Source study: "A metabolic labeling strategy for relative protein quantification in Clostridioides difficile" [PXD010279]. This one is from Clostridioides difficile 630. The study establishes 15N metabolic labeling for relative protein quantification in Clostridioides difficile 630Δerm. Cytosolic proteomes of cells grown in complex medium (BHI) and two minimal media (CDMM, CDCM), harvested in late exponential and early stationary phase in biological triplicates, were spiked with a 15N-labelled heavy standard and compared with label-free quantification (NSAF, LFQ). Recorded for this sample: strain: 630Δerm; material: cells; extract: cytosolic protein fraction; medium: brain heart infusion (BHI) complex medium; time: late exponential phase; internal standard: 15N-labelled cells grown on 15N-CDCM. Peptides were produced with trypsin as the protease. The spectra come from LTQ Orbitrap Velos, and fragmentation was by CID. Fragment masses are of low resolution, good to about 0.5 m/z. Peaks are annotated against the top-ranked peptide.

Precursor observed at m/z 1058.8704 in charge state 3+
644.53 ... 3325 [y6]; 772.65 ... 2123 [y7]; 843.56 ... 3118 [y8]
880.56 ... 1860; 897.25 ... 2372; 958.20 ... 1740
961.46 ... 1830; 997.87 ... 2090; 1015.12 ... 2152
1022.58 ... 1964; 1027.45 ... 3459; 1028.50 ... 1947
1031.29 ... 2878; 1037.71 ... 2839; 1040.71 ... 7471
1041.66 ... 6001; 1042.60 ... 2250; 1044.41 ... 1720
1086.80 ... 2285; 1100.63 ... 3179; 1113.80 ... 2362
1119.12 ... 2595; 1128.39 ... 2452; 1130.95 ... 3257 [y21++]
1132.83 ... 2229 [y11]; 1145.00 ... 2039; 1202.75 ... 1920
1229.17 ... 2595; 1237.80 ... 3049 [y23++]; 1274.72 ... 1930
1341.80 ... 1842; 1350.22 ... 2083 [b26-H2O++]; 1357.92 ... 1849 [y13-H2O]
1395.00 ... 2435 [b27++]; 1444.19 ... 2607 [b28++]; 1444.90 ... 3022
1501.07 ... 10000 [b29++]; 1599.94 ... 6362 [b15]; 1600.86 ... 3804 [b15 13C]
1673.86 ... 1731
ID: ALEAANMTIEDIDLVEANEAFAAQSVAVIR
Confidence: fairly confident
Modified residues: none | Formula: C137H224N36O48S | Calculated monoisotopic mass: 3173.5914 Da | Backbone bonds with an ion: 10 of 29 | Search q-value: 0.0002 | From protein: Acetyl-CoA acetyltransferase (thlA, Q18AR0) | Protein's organism: Clostridioides difficile